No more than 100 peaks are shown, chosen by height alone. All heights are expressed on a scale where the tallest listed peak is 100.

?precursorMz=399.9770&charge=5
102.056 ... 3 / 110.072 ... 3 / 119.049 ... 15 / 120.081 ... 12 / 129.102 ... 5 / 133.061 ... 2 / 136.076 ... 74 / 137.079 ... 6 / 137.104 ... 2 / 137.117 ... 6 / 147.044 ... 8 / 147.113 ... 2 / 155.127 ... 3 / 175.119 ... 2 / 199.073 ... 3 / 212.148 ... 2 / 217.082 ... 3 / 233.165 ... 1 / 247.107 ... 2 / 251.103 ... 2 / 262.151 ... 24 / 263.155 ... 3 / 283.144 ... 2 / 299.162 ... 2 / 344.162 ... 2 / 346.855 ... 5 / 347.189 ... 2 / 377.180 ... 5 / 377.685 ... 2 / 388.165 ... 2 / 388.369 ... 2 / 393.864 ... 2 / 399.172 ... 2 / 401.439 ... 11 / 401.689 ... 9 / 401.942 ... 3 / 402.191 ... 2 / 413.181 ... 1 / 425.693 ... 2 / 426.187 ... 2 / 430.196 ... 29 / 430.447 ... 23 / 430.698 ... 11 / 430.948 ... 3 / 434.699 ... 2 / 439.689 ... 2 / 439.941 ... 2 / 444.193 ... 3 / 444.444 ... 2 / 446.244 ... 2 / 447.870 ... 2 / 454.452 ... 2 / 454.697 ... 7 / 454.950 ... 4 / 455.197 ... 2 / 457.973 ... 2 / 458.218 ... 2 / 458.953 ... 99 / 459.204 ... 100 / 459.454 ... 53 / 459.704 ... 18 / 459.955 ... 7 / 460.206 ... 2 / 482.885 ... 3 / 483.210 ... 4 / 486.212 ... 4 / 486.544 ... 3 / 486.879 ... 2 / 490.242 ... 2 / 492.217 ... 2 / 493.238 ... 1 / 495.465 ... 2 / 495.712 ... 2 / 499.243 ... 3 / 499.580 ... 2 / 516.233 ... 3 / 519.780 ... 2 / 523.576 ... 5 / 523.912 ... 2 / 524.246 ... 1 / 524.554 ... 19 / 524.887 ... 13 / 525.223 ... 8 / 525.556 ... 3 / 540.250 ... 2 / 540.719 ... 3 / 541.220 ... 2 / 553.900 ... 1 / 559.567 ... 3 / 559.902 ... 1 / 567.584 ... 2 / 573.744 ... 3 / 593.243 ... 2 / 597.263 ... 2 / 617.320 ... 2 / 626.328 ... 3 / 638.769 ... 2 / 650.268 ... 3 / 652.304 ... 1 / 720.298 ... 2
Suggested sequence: YDDRGSRDYDRGYDSR
Estimated probability: 99%
Mods: none
Elemental formula: C81H118N28O32
Matched intensity: 21%
Protein: Eukaryotic translation initiation factor 4B (EIF4B, P23588)
Protein positions: 258-273
Explained peaks: 136.076: Imm-Y | 262.151: y2 | 137.079: Imm-Y isotope | 377.180: y3 | 486.212: b12+++ | 483.210: b8++ | 516.233: y8++ | 482.885: y12+++ | 486.544: b12+++ isotope | 263.155: y2 isotope | 573.744: y9++ | 175.119: y1 | 492.217: int. YDRG | 425.693: b7++ | 434.699: y7++ | 486.879: b12+++ 2nd isotope | 426.187: y7-NH3++ | 540.250: y4 | 251.103: a2 | 597.263: y5 | 720.298: b12-NH3++

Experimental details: The material is from Homo sapiens. Conditions of this sample: material: FFPE prostate tissue; extract: whole cell protein extract; method: super-SILAC spike-in, SAX fractionation, Q Exactive. The proteins had been digested by trypsin. Precursors were fragmented using HCD.